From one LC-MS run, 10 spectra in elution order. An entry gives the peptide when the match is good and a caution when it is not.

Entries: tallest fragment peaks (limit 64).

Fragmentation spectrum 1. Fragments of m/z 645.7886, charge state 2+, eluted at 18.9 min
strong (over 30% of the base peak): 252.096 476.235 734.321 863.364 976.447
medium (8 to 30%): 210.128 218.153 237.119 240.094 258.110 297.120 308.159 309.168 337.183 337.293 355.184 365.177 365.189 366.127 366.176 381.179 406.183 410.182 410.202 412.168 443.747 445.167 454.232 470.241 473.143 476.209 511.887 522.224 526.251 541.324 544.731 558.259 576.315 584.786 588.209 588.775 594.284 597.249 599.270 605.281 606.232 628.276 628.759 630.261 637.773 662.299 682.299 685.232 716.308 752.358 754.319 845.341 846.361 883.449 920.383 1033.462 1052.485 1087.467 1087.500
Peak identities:
- 218.153: y2
- 297.120: b2-H2O
- 410.202: b3-H2O
- 476.235: y4
- 605.281: y5
- 716.308: y6-H2O
- 734.321: y6
- 863.364: y7
- 976.447: y8
Peptide: [Carbamidomethyl]-EQLEEEEEAK (45%) / E[Carbamidomethyl]QLEEEEEAK (30%) / something else (25%)
Same sequence; the site is what is uncertain.

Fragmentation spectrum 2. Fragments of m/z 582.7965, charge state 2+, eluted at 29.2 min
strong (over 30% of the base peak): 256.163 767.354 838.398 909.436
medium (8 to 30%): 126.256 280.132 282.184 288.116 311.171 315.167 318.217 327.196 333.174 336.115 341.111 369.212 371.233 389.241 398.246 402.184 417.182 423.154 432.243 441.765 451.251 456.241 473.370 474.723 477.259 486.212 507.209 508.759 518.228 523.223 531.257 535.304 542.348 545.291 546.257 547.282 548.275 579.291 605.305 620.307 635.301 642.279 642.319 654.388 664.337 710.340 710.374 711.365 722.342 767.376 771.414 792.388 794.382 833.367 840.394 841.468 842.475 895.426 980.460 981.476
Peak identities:
- 256.163: b3
- 315.167: y2-H2O
- 333.174: y2
- 398.246: b5
- 432.243: y3
- 547.282: y4
- 710.340: y5
- 767.354: y6
- 838.398: y7
- 909.436: y8
- 980.460: y9
Peptide: ALAAAGYDVE[Carbamidomethyl]K (75%) / something else (25%)

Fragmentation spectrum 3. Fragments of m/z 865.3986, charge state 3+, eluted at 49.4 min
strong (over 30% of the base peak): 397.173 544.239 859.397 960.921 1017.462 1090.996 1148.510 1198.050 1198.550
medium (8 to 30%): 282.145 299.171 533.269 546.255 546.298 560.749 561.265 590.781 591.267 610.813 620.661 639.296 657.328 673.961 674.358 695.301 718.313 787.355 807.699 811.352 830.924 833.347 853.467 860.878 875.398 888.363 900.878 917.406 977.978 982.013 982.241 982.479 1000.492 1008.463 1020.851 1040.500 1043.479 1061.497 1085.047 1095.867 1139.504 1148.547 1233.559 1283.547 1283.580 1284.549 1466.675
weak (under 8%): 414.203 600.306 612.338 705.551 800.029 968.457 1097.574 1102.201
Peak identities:
- 282.145: b3-NH3
- 299.171: b3
- 397.173: b4-NH3
- 414.203: b4
- 533.269: a5
- 544.239: b5-NH3
- 560.749: y9++
- 561.265: b5
- 590.781: b11-H2O++
- 591.267: b11-NH3++
- 657.328: b6-NH3
- 674.358: b6
- 718.313: y5
- 787.355: y13-NH3++
- 833.347: y6
- 859.397: prec-H2O+++
- 917.406: y15++
- 960.921: y16++
- 1008.463: y17-H2O++
- 1017.462: y17++
- 1043.479: b10-H2O
- 1061.497: b10
- 1090.996: y18++
- 1139.504: y19-H2O++
- 1148.510: y19++
- 1198.050: y20++
- 1198.550: b11
- 1233.559: y21++
- 1283.547: y10
- 1284.549: y10 isotope
Peptide: QAVDFLSNEGHIYSTVDDDH[Carbamidomethyl]FK (45%) / QAVDFLSNEGHIYSTVDD[Carbamidomethyl]DHFK (15%) / QAVDFLSNEGHIYSTVDDD[Carbamidomethyl]HFK (15%) / something else (25%)
Same sequence; the site is what is uncertain.

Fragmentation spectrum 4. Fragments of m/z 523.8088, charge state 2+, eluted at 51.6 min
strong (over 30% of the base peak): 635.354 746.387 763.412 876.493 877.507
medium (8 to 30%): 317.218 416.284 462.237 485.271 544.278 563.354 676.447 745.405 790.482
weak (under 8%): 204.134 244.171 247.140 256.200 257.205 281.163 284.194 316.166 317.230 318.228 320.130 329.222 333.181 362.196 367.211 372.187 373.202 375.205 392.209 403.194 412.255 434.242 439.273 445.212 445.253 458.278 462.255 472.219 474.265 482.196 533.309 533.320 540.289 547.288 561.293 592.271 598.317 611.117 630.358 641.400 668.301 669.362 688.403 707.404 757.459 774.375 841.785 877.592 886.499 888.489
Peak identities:
- 256.200: a2
- 284.194: b2
- 373.202: y6-H2O++
- 412.255: b3
- 547.288: y4-NH3
- 630.358: b5
- 635.354: y5
- 745.405: y6-H2O
- 746.387: y6-NH3
- 763.412: y6
- 876.493: y7
Peptide: [Carbamidomethyl]-LLQAFLER (85%) / something else (15%)
Calculated mass: 1045.5920 Da
Precursor mass error: +10.5 ppm

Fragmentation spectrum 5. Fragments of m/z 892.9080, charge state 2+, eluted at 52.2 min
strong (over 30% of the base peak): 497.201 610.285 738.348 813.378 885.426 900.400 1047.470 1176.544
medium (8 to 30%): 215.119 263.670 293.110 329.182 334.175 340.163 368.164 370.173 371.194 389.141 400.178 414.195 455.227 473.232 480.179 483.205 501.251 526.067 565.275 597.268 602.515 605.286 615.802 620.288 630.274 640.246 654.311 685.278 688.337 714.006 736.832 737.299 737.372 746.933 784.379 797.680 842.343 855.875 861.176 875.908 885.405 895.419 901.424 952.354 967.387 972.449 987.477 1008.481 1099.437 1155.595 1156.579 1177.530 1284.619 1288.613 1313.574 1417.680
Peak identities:
- 340.163: a2
- 368.164: b2
- 371.194: internal EIQ
- 455.227: y5-H2O
- 473.232: y5
- 497.201: b3
- 610.285: b4
- 738.348: b5
- 813.378: y9
- 885.405: b6
- 900.400: y10
- 972.449: b7
- 1047.470: y11
- 1288.613: y13
- 1417.680: y14
Peptide: [Carbamidomethyl]-YFEIQFSPGGEPDGGK (40%) / something else (60%)

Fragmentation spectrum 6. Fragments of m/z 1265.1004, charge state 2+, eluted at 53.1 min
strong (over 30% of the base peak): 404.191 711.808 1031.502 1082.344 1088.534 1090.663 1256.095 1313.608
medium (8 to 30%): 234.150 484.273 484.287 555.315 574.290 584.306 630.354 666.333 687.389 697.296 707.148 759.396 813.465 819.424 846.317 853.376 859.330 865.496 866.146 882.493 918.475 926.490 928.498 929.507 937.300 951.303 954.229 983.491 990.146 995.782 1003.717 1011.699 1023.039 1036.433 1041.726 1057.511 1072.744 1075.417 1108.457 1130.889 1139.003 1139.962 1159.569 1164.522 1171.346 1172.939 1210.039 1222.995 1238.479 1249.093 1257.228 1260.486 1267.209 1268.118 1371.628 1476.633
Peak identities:
- 404.191: y3
- 630.354: y5
- 759.396: y6
- 983.491: b8
- 1031.502: y9
- 1159.569: y10
- 1256.095: prec-H2O++
Peptide: [Carbamidomethyl]-IAQLEEELEEEQGNTELINDR (10%) / IAQLEEELEEE[Carbamidomethyl]QGNTELINDR (10%) / IAQLEEELE[Carbamidomethyl]EEQGNTELINDR (5%) / IAQLEEELEE[Carbamidomethyl]EQGNTELINDR (5%) / something else (70%)
Same sequence; the site is what is uncertain.

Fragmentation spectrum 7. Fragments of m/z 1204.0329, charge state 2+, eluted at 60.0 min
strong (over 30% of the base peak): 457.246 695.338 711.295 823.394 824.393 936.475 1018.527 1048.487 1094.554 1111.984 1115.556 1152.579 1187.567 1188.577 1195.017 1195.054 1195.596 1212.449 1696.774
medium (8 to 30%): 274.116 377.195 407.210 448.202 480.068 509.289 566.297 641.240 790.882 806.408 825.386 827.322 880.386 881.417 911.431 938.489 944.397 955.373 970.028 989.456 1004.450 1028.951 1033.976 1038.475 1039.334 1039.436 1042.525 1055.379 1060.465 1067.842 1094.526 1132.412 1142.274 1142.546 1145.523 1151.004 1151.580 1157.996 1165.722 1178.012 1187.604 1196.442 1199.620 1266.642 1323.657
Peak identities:
- 566.297: y4
- 695.338: y5
- 711.295: b6
- 823.394: y6
- 936.475: y7
- 955.373: b8
- 1028.951: y17-H2O++
- 1094.554: y9
- 1195.017: prec-H2O++
- 1195.596: y10
- 1212.449: b10
- 1266.642: y11
- 1696.774: y14
Peptide: NAFAC[Carbamidomethyl]FDEE[Carbamidomethyl]ATGTIQEDYLR (20%) / NAFAC[Carbamidomethyl]FD[Carbamidomethyl]EEATGTIQEDYLR (5%) / NAFAC[Carbamidomethyl]FDE[Carbamidomethyl]EATGTIQEDYLR (5%) / something else (70%)
Same sequence; the site is what is uncertain.

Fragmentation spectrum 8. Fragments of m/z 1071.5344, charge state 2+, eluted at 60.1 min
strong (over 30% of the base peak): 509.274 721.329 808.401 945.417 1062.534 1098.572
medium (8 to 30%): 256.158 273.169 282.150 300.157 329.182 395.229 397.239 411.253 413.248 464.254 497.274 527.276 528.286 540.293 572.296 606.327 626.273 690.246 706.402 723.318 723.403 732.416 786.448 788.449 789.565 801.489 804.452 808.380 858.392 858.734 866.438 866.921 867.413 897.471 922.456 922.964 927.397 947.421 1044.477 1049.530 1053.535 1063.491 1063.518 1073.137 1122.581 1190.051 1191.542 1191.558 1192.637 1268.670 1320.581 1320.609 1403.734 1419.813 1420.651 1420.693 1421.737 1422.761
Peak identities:
- 282.150: b2-H2O
- 300.157: b2
- 395.229: b3-H2O
- 509.274: b4-H2O
- 527.276: b4
- 606.327: b5-H2O
- 721.329: y6
- 723.403: b6
- 804.452: b7-H2O
- 808.401: y14++
- 858.392: y7
- 927.397: y8-H2O
- 945.417: y8
- 1044.477: y9
- 1062.534: prec-H2O++
- 1098.572: b9
- 1191.558: y10
- 1320.609: y11
- 1403.734: b12-H2O
- 1421.737: b12
Peptide: [Carbamidomethyl]-ELLNPVVEFVSHPSTTC[Carbamidomethyl]R (45%) / E[Carbamidomethyl]LLNPVVEFVSHPSTTC[Carbamidomethyl]R (15%) / something else (40%)
Same sequence; the site is what is uncertain.

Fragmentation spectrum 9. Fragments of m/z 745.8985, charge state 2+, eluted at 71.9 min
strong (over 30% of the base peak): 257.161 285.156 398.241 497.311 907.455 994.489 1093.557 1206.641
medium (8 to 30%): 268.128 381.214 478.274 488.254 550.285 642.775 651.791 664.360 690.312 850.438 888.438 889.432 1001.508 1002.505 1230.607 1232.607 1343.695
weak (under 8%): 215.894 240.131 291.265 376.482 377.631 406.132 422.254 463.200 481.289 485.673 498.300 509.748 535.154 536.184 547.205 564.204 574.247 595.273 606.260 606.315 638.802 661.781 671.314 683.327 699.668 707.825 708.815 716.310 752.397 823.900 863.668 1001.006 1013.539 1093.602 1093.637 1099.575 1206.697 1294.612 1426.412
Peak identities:
- 257.161: a2
- 268.128: b2-NH3
- 285.156: b2
- 381.214: b3-NH3
- 398.241: b3
- 478.274: y4
- 497.311: b4
- 664.360: y5
- 850.438: y6
- 907.455: y7
- 994.489: y8
- 1013.539: b8
- 1093.557: y9
- 1206.641: y10
Peptide: [Carbamidomethyl]-NLLVSGWWGFVR (70%) / something else (30%)

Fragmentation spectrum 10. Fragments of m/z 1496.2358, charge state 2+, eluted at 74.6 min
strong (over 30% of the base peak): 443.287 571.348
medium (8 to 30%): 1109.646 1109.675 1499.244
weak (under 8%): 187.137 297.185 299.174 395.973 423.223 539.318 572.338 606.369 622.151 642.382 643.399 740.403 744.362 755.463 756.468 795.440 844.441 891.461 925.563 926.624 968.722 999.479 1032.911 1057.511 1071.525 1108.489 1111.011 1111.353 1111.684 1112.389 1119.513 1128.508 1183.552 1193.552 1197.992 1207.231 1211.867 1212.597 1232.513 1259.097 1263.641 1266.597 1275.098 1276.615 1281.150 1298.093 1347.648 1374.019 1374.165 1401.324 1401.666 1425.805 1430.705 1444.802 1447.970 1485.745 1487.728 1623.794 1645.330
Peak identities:
- 443.287: y4
- 539.318: internal PSGILA
- 571.348: y5
- 642.382: y6
- 744.362: b7-H2O
- 755.463: y7
- 925.563: y9
- 1109.646: y11
- 1487.728: prec-NH3++
Peptide: EEGVSFLINTFEGGGC[Carbamidomethyl]GQPSGILAQPTLL (60%) / something else (40%)

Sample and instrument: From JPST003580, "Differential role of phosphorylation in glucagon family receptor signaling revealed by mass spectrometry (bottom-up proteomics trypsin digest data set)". Organism of origin: Homo sapiens. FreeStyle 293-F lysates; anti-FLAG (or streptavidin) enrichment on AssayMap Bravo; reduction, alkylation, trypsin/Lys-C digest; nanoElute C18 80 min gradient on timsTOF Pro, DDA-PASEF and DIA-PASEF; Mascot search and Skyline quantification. Proteolysis: trypsin.